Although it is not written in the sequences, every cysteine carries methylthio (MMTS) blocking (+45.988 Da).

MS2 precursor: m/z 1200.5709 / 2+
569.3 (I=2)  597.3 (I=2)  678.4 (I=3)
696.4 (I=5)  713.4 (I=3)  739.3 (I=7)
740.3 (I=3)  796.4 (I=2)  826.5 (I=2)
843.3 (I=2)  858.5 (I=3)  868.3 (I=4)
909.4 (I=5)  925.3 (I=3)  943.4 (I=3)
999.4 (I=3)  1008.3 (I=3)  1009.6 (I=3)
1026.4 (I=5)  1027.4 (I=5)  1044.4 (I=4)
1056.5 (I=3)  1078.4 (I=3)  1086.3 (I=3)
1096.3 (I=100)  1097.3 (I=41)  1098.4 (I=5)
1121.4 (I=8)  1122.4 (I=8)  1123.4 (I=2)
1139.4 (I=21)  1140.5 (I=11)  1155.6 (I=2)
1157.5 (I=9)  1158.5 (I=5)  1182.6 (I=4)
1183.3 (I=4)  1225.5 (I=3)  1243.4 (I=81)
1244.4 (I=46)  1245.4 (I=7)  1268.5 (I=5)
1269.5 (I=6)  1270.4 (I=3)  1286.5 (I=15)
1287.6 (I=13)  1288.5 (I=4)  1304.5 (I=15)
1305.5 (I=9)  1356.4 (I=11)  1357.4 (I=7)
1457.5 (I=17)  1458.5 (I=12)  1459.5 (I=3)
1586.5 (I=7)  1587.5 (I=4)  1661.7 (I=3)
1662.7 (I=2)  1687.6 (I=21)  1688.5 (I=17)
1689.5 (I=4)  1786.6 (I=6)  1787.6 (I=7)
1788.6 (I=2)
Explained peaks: 739.3 y7; 868.3 y8; 999.4 y9; 1096.3 y10; 1243.4 y11; 1356.4 y12; 1457.5 y13; 1586.5 y14; 1687.6 y15; 943.4 b9; 1044.4 b10; 1157.5 b11; 1304.5 b12; 1661.7 b15; 1078.4 y10-H2O; 925.3 b9-H2O; 1026.4 b10-H2O; 1139.4 b11-H2O; 1286.5 b12-H2O; 1787.6 b17-H2O; 740.3 y7 isotope; 1097.3 y10 isotope; 1140.5 b11-H2O isotope; 1158.5 b11 isotope; 1244.4 y11 isotope; 1287.6 b12-H2O isotope; 1305.5 b12 isotope; 1357.4 y12 isotope; 1458.5 y13 isotope; 1587.5 y14 isotope; 1662.7 b15 isotope; 1688.5 y15 isotope; 1788.6 b17-H2O isotope
Best match: LGSENLVTETIFPMEGSGTDFR
Match confidence: fairly high, 90%
Molecular formula: C104H162N26O37S
Monoisotopic mass: 2399.1315 Da
Mass error: -1.8 ppm
Backbone bonds with an ion: 9 of 21
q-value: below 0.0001
Source protein: NADH-ubiquinone oxidoreductase 75 kDa subunit, mitochondrial (BEMITA_LOCUS10417, A0A9P0AHB5)
Neutral mass: 2399.127 Da

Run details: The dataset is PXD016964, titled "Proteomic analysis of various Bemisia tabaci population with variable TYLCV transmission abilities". The sample was taken from Bemisia tabaci. The sample: material: whole adult insects; medium: cotton seedlings. Proteins were cut into peptides with trypsin. Mass spectrometer: LTQ Orbitrap Velos. Fragments were measured at unit resolution, so match them within 0.5 m/z.